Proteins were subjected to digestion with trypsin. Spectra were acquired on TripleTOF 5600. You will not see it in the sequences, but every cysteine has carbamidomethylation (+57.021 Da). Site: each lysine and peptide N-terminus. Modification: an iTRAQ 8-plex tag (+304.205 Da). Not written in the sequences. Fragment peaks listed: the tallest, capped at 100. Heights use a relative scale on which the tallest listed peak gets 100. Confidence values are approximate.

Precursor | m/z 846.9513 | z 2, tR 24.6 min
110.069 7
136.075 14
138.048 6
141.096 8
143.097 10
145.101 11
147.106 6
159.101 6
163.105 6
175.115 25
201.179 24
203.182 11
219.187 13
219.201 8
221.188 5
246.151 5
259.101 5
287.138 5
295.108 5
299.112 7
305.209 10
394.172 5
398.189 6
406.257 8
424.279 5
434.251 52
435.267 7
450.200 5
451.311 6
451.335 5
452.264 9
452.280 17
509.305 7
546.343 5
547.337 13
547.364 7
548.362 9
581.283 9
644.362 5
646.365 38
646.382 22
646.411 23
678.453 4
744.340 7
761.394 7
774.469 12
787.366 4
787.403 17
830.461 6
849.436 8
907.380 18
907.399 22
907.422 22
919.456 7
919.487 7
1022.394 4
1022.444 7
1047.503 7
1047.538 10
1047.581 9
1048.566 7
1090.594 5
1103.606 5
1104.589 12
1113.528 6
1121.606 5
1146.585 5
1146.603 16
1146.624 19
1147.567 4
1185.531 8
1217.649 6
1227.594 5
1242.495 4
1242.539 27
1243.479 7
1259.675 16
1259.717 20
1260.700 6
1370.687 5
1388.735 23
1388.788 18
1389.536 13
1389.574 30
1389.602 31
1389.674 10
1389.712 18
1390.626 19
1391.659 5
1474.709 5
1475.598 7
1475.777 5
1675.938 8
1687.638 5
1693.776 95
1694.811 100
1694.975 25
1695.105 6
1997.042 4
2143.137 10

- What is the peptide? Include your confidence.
  EIVQASDGIMVAR
Posterior probability: 99%
Alternatives: -

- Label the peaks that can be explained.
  {"b1": 434.251, "y6": 646.365, "b3": 646.411, "y12": 1259.675, "b2": 547.337, "b8": 1104.589, "b4": 774.469, "intact tag": 305.209, "y10": 1047.538, "b7": 1047.581, "a1": 406.257, "y7": 761.394, "y9": 919.456, "b9": 1217.649, "y11": 1146.585, "y2": 246.151}

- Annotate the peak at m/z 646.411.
  m/z 646.411, ion b3, the first 3 residues (EIV), charge 1+.